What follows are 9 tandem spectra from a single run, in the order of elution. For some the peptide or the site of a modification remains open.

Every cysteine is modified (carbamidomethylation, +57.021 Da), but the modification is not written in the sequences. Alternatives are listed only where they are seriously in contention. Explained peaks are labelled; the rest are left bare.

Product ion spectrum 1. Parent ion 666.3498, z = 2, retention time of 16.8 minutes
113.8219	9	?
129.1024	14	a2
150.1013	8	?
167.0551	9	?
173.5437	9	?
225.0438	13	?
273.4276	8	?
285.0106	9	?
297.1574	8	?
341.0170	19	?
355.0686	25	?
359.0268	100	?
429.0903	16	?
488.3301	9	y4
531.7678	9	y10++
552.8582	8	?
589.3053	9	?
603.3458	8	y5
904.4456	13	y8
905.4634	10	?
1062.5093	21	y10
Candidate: GVISAADDDKGRK, 90%
Molecular formula: C54H94N18O21
Protein match: Pseudouridine synthase (BATR1942_09460, A0ABN3ZA07)
Precursor neutral mass: 1330.685 Da

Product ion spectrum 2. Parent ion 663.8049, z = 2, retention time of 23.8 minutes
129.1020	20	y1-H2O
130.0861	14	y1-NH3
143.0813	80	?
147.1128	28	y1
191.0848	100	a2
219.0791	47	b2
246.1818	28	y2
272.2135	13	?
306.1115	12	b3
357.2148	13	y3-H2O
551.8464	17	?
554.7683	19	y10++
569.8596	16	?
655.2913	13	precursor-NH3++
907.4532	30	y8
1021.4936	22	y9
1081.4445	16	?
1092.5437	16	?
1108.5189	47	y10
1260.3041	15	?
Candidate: SMSNGDTMKEVK, 90%
Molecular formula: C52H91N15O21S2
Protein match: Peptidyl-prolyl cis-trans isomerase (BATR1942_09585, A0ABM5LY82)
Precursor neutral mass: 1325.595 Da

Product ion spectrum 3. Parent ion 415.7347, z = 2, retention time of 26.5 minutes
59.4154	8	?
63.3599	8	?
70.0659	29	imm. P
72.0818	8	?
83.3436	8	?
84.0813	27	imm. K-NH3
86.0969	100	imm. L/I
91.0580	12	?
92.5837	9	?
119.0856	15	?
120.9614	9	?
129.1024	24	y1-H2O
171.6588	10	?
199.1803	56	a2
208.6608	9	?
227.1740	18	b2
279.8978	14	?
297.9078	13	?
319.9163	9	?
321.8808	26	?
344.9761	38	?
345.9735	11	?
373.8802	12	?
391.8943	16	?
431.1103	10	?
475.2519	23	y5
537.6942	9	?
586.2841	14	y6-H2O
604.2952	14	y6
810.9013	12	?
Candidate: LIEPSSGK, 90%
Molecular formula: C36H63N9O13
Protein match: Quaternary amine transport ATP-binding protein (BATR1942_14850, A0ABN3ZEI8)
Precursor neutral mass: 829.455 Da

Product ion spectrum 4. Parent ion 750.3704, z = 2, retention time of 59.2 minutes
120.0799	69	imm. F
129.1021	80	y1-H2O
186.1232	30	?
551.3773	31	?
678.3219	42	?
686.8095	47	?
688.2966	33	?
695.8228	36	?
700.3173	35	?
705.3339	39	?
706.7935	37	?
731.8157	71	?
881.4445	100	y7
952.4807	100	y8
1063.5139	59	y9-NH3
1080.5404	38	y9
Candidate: GASGFQAGYYHLTK, 60%
Precursor neutral mass: 1498.726 Da

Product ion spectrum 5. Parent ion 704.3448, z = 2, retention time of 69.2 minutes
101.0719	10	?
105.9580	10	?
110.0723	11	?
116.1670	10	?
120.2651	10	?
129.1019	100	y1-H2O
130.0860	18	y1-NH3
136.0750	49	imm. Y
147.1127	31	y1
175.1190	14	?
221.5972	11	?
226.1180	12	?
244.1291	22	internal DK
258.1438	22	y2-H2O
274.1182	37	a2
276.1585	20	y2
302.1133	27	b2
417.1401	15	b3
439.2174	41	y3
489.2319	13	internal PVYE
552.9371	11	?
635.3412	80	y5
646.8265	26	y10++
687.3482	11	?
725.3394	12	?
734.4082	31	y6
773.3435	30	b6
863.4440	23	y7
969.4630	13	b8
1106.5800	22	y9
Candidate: DWDKEVPVYEK, 99%
Molecular formula: C65H94N14O21
Protein match: Transketolase (BATR1942_06975, A0ABM5LWU4)
Precursor neutral mass: 1406.675 Da

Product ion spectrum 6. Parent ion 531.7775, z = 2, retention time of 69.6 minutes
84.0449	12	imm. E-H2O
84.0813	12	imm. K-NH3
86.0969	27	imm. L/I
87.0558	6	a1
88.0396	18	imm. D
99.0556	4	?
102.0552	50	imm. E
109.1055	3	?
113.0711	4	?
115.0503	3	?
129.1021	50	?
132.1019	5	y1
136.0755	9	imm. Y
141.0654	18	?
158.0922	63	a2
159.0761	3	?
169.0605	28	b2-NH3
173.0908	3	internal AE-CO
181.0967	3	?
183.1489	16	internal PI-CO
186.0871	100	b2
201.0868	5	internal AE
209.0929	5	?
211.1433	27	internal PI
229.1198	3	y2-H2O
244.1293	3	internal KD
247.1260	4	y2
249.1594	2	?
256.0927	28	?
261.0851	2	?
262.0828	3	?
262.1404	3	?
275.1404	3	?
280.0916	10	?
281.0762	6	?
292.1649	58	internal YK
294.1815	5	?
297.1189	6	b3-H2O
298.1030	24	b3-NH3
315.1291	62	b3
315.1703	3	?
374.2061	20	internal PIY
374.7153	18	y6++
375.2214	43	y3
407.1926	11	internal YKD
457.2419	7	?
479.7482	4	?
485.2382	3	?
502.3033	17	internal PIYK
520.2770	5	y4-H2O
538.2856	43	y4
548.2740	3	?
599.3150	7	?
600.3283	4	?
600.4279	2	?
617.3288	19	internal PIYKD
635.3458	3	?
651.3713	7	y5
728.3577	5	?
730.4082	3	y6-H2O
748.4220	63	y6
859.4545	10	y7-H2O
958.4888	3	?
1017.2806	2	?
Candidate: NAEPIYKDL, 99%
Molecular formula: C48H75N11O16
Protein match: Spore membrane component (BATR1942_09340, A0ABM5LYI6)
Precursor neutral mass: 1061.540 Da

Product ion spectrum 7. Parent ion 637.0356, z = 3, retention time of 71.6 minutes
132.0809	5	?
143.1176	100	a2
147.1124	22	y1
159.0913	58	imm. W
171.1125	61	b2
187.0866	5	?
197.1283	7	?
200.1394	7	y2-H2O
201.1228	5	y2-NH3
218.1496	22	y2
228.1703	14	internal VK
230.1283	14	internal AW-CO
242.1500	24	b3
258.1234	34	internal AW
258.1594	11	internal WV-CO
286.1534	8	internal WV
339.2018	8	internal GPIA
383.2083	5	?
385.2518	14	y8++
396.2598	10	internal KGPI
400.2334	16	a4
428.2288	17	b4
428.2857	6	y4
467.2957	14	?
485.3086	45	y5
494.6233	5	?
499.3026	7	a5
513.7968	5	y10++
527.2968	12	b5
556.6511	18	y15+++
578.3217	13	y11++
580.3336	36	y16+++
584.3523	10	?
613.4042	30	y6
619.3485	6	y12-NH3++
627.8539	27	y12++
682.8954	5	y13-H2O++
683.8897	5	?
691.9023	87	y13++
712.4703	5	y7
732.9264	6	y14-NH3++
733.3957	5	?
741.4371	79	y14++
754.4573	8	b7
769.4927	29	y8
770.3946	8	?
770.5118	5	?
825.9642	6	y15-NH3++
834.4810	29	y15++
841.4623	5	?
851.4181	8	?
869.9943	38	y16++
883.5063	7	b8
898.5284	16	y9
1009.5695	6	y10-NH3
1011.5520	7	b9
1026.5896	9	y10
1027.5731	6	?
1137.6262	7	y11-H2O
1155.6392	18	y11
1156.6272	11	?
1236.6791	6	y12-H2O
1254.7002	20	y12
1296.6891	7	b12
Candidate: GLAWVKVEQEGVKGPIAK, 99%
Molecular formula: C88H145N23O24
Protein match: Aspartate--tRNA(Asp/Asn) ligase (aspS, A0ABM5LZS3)
Precursor neutral mass: 1908.085 Da

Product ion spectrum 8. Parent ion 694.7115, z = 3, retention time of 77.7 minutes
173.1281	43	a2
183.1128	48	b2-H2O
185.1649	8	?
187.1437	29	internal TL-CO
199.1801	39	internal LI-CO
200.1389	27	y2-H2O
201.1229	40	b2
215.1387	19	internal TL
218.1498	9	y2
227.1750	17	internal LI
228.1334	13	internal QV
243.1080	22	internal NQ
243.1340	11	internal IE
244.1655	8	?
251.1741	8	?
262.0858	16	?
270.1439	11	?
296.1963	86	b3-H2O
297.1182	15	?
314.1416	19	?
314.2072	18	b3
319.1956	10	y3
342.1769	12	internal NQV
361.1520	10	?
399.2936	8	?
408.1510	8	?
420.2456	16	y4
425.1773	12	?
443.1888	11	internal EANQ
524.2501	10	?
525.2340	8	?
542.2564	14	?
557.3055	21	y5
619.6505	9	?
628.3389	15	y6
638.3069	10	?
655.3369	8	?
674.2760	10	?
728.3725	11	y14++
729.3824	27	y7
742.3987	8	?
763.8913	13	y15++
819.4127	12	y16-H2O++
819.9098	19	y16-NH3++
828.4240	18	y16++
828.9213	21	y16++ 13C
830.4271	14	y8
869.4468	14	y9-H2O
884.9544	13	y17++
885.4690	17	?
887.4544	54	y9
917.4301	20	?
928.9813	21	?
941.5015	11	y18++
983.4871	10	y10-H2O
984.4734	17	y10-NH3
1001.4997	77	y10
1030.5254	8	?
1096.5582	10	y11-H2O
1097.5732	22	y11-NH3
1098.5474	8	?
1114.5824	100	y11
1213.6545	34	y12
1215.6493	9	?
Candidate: VTLIEANQVLNGTTAHTTAK, 99%
Molecular formula: C89H152N26O31
Protein match: Rieske [2Fe-2S] oxygenase (BATR1942_02845, A0ABM5LUR7)
Precursor neutral mass: 2081.113 Da

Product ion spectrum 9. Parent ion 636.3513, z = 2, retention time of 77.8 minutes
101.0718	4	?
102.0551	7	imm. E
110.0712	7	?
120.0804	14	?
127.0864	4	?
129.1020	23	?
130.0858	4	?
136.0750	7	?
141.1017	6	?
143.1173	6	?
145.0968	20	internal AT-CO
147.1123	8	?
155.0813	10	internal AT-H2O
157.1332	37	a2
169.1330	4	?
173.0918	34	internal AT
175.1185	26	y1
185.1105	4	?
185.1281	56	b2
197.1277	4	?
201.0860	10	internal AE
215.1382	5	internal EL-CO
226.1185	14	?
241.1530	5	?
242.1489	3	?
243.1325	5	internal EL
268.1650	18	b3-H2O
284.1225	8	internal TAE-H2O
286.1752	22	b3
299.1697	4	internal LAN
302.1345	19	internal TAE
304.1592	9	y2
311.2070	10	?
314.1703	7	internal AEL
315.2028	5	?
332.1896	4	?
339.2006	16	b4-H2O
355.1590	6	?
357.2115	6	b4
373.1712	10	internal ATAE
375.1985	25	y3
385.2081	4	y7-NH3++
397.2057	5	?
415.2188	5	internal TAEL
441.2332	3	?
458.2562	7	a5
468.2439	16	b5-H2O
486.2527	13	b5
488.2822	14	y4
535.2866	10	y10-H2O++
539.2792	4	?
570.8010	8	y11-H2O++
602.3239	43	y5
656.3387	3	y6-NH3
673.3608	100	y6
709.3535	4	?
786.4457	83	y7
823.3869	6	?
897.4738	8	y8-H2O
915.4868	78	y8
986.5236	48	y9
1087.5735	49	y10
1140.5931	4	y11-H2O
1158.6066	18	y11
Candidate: IATAELANIAER, 99%
Molecular formula: C54H94N16O19
Protein match: Histidine ammonia-lyase (hutH, A0ABM5M2N5)
Precursor neutral mass: 1270.688 Da

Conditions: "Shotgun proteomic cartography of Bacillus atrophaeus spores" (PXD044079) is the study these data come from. Species: Bacillus atrophaeus ATCC 9372. Sample conditions: strain: ATCC 9372; material: spores; extract: SDS-PAGE single band, trypsin digest. The proteins had been digested by trypsin. MS/MS acquired on Q Exactive HF.